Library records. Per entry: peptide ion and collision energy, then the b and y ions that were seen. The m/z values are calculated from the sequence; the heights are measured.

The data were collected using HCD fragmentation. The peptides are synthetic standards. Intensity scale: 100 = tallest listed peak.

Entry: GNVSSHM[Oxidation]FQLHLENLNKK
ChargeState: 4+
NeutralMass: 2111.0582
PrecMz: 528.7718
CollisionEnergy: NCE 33
peaks:
  147.113: 52  # y1
  172.072: 100  # b2
  271.140: 12  # b3
  275.208: 12  # y2
  389.251: 14  # y3
  429.756: 7  # y7^2+
  498.285: 37  # y8^2+
  554.827: 12  # y9^2+
  556.628: 60  # y13^3+
  585.638: 49  # y14^3+
  614.649: 98  # y15^3+
  616.378: 20  # y5
  647.672: 42  # y16^3+
  692.391: 21  # y11^2+
  745.420: 41  # y6
  765.909: 38  # y12^2+
  834.438: 13  # y13^2+
  858.504: 47  # y7
  995.563: 17  # y8

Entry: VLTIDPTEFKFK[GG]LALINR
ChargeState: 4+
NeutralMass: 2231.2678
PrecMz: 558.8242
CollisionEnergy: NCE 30
peaks:
  175.119: 3  # y1
  213.160: 32  # b2
  289.162: 8  # y2
  314.207: 6  # b3
  402.246: 19  # y3
  455.278: 1  # y10^3+
  471.298: 1  # y7^2+
  515.330: 26  # y4
  542.318: 5  # b5
  544.832: 1  # y8^2+
  564.326: 48  # y13^3+
  586.367: 27  # y5
  602.668: 11  # y14^3+
  608.880: 10  # y9^2+
  640.363: 1  # y15^3+
  646.350: 1  # b11^2+
  674.046: 2  # y16^3+
  682.414: 35  # y10^2+
  699.451: 13  # y6
  711.740: 2  # y17^3+
  746.935: 30  # y11^2+
  797.459: 22  # y12^2+
  845.986: 100  # y13^2+
  903.499: 90  # y14^2+
  941.589: 4  # y7
  960.041: 9  # y15^2+
  1010.565: 2  # y16^2+
  1088.657: 6  # y8

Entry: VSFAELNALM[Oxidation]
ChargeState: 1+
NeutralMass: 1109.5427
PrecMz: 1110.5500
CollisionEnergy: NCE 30
peaks:
  166.053: 56  # y1
  187.108: 8  # b2
  279.137: 89  # y2
  334.176: 21  # b3
  350.174: 26  # y3
  405.213: 37  # b4
  464.217: 37  # y4
  534.256: 53  # b5
  577.301: 25  # y5
  647.340: 29  # b6
  761.383: 25  # b7
  832.420: 100  # b8

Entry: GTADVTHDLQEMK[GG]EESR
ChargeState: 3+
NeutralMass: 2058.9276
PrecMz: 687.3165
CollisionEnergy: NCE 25
peaks:
  159.076: 18  # b2
  175.119: 3  # y1
  262.151: 19  # y2
  345.140: 10  # b4
  381.691: 8  # y5^2+
  391.194: 11  # y3
  444.209: 7  # b5
  447.211: 17  # y6^2+
  511.732: 7  # y7^2+
  519.746: 10  # b10^2+
  520.236: 35  # y4
  575.761: 6  # y8^2+
  584.267: 17  # b11^2+
  632.304: 7  # y9^2+
  682.315: 5  # b7
  758.346: 22  # y11^2+
  762.374: 42  # y5
  770.857: 11  # b13^2+
  797.342: 10  # b8
  808.870: 46  # y12^2+
  835.378: 6  # b14^2+
  858.404: 28  # y13^2+
  893.415: 31  # y6
  899.899: 6  # b15^2+
  910.427: 21  # b9
  915.918: 49  # y14^2+
  943.415: 11  # b16^2+
  951.437: 100  # y15^2+
  1022.457: 27  # y7
  1038.485: 15  # b10
  1150.516: 9  # y8
  1167.528: 20  # b11
  1298.568: 7  # b12
  1378.627: 4  # y10

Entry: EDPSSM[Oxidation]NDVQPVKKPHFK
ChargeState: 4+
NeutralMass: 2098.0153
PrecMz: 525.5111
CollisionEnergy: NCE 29
peaks:
  147.113: 11  # y1
  245.077: 13  # b2
  294.181: 8  # y2
  327.540: 6  # y8^3+
  392.745: 4  # y6^2+
  442.279: 9  # y7^2+
  490.806: 97  # y8^2+
  528.293: 12  # y4
  528.617: 12  # y13^3+
  554.835: 10  # y9^2+
  557.628: 13  # y14^3+
  586.638: 5  # y15^3+
  604.369: 38  # y10^2+
  618.989: 100  # y16^3+
  656.388: 7  # y5
  657.332: 4  # y17^3+
  661.883: 19  # y11^2+
  718.904: 49  # y12^2+
  784.483: 10  # y6
  792.422: 10  # y13^2+
  835.938: 10  # y14^2+
  879.454: 10  # y15^2+
  980.604: 26  # y8